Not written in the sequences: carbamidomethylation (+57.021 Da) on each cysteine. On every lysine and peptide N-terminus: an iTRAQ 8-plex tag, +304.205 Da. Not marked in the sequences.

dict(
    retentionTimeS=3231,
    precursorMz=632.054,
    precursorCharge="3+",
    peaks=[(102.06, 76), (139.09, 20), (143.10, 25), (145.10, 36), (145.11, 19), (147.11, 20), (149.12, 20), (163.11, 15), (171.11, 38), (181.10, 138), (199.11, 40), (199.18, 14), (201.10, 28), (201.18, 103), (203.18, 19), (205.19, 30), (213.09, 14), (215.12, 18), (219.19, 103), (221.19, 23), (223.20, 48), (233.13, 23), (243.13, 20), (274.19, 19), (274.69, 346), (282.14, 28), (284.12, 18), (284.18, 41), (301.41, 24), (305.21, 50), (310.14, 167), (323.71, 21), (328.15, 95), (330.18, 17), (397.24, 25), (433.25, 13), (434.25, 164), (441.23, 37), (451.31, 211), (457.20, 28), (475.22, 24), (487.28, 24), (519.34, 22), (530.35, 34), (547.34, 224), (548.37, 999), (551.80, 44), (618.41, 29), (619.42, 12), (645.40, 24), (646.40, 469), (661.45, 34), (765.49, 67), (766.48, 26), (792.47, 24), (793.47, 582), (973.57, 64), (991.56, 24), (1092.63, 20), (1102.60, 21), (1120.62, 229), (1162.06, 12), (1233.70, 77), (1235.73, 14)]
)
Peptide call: EIVFPTELIPK [0.99]
Modified residues: only the fixed ones
Elemental formula: C76[13C]14H148N18[15N]2O23
Cleavages seen: 9 of 10
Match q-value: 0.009
Precursor neutral mass: 1893.140 Da
Residues whose order the peaks leave open: P5-T6
Peak annotations: y(1) 451.31; y(2) 548.37; y(2)^2 274.69; y(3) 661.45; b(1) 434.25; b(2) 547.34; b(3) 646.40; b(4) 793.47; b(6) 991.56; b(7) 1120.62; b(8) 1233.70; y(2)-H2O 530.35; b(6)-H2O 973.57; b(7)-H2O 1102.60; a(2) 519.34; a(3) 618.41; internal PT-CO 171.11; internal PT-H2O 181.10; internal PT 199.11; internal EL 243.13; internal PTE-H2O 310.14; internal PTE 328.15; internal PTEL 441.23; internal FPTE 475.22; imm E 102.06

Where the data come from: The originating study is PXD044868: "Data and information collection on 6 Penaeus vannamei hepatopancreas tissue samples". Origin (species): Penaeus vannamei. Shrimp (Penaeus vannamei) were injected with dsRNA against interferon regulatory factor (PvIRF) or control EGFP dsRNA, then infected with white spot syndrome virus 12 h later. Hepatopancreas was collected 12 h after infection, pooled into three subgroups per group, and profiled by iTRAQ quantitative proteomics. Conditions of this sample: material: hepatopancreas; treatment: white spot syndrome virus infection; time: 12 h post infection. Protein cleavage by trypsin. Spectrometer: Q Exactive HF.